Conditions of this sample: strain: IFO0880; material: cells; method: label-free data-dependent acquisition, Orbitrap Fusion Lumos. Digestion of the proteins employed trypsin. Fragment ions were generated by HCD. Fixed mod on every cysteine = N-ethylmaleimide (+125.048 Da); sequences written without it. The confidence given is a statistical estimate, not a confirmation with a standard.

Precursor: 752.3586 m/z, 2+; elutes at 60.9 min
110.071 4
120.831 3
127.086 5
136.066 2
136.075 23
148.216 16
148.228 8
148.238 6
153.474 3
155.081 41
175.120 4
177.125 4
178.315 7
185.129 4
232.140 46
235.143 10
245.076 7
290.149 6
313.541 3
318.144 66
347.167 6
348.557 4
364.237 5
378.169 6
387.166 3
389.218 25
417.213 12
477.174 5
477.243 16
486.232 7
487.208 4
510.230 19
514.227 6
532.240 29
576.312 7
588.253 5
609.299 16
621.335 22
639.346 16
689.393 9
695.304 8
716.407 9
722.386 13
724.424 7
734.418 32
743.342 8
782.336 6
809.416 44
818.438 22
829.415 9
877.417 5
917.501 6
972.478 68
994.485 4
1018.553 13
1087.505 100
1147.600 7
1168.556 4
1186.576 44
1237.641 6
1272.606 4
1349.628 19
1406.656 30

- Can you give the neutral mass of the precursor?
  1502.703 Da, obtained as 2 × (m/z − 1.00728).

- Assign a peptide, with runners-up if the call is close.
  PGYVDYSLVYDGR
Reliability: near certain

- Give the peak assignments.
  127.09 is a2 | 136.08 is Y immonium | 155.08 is b2 | 175.12 is y1 | 232.14 is y2 | 290.15 is a3 | 318.14 is b3 | 347.17 is y3 | 378.17 is YVD internal | 389.22 is a4 | 417.21 is b4 | 510.23 is y4 | 514.23 is b5-H2O | 532.24 is b5 | 609.30 is y5 | 695.30 is b6 | 722.39 is y6 | 782.34 is b7 | 809.42 is y7 | 877.42 is b8-H2O | 972.48 is y8 | 994.49 is b9 | 1087.51 is y9 | 1168.56 is y10-H2O | 1186.58 is y10 | 1349.63 is y11 | 1406.66 is y12